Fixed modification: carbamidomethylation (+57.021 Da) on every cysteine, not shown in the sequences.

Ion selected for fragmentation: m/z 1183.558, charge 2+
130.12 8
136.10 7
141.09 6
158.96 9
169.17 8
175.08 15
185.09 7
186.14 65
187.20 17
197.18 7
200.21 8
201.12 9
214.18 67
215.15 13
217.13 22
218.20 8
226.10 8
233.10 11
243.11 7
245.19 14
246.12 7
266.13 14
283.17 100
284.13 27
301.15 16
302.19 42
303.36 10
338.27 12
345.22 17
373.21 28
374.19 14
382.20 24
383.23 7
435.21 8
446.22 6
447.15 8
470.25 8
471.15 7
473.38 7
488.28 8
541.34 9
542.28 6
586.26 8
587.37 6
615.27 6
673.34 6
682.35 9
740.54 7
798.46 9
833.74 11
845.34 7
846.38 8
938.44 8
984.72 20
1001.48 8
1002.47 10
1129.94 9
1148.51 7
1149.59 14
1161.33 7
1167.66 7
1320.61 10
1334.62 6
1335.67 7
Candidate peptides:
1) NVSVPFGAPYGEFGVYNTEYR: 0.99
Elemental formula: C110H152N26O33
Theoretical neutral mass: 2365.1015 Da
Explained intensity: 42%
Bond coverage: 10 of 20
Species: Mycolicibacterium smegmatis
Measured neutral mass: 2365.101 Da
Stretches of unproven order: N1-V2, V4-G7, A8-Y10, G11-E12, G14-V15, N17-E19
Peak assignments: immonium Y (136.10) | y1 (175.08) | a2 (186.14) | b2-NH3 (197.18) | b2 (214.18) | b3-H2O (283.17) | b3 (301.15) | y2 (338.27) | b4-H2O (382.20) | a7 (673.34) | y5 (682.35) | y12-H2O^2 (740.54) | y14^2 (833.74) | y6 (845.34) | y8 (1001.48) | y9 (1148.51) | y11 (1334.62)

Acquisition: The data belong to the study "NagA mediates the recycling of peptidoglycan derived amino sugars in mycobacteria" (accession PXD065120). Derived from Mycolicibacterium smegmatis. The sample: material: whole cells; medium: Middlebrook 7H9; time: mid-exponential phase (OD600 0.8); genotype: nagA deletion mutant. The proteins were cleaved with trypsin. Acquisition instrument: Orbitrap Fusion. The fragment scans are low resolution (about ±0.5 m/z).